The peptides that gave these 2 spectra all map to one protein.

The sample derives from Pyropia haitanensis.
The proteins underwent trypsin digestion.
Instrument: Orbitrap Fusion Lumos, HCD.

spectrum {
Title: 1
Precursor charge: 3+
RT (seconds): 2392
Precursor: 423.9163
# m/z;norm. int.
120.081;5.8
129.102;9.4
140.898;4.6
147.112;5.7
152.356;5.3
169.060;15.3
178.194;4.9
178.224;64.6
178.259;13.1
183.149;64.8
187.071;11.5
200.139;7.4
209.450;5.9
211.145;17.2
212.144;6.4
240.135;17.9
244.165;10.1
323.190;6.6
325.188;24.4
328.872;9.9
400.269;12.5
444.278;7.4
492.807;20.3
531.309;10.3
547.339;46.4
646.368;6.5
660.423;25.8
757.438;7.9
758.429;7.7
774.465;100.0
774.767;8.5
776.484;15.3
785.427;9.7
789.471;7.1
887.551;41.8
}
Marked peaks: y1 +K (147.11); y2 +P (244.17); y3 +R (400.27); y4 +F (547.34); y5 +L (660.42); y6 +N (774.47); y7 +L (887.55); y7++ (444.28); y8++ +P (492.81); y8+++ (328.87); b2 +EG (187.07); y1-H2O (129.10); y6-NH3 (757.44); b2-H2O (169.06); PL-CO internal (183.15); PL internal (211.15); PLN internal (325.19); NLFR internal (531.31); imm. F (120.08)
First choice: EGVPLNLFRPK (confidence 0.99)

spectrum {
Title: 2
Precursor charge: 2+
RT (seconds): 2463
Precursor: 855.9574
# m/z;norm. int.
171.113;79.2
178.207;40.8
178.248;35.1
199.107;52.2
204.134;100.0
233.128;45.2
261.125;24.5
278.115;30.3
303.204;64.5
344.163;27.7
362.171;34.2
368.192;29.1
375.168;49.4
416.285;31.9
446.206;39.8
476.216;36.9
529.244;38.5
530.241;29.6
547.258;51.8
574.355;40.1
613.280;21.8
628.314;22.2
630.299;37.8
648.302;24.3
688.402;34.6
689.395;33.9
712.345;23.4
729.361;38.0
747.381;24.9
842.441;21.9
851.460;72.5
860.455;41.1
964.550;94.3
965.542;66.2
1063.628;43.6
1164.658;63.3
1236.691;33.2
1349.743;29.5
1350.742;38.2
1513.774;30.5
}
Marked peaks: y2 +GK (204.13); y3 +V (303.20); y4 +L (416.29); y6 +GT (574.36); y7 +N (688.40); y8 +Y (851.46); y9 +L (964.55); y10 +V (1063.63); y11 +T (1164.66); y13 +NA (1349.74); b2 +TP (199.11); b3 +Y (362.17); b4 +N (476.22); b5 +A (547.26); b6 +T (648.30); b7 +V (747.38); b8 +L (860.46); b3-H2O (344.16); b5-H2O (529.24); b6-H2O (630.30); b7-H2O (729.36); b8-H2O (842.44); a2 (171.11); PY-CO internal (233.13); PY internal (261.13); YN internal (278.12); PYN internal (375.17); PYNA internal (446.21); y13 iso1 (1350.74)
First choice: TPYNATVLYNGTLVGK (confidence 0.99)

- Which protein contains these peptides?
  Uncharacterized protein (I4F81_010213, A0ACC3CD10, Pyropia yezoensis).

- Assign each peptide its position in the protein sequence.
  EGVPLNLFRPK (62-72), TPYNATVLYNGTLVGK (73-88).

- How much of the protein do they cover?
  The protein has 352 residues and they cover 27 of them (8%).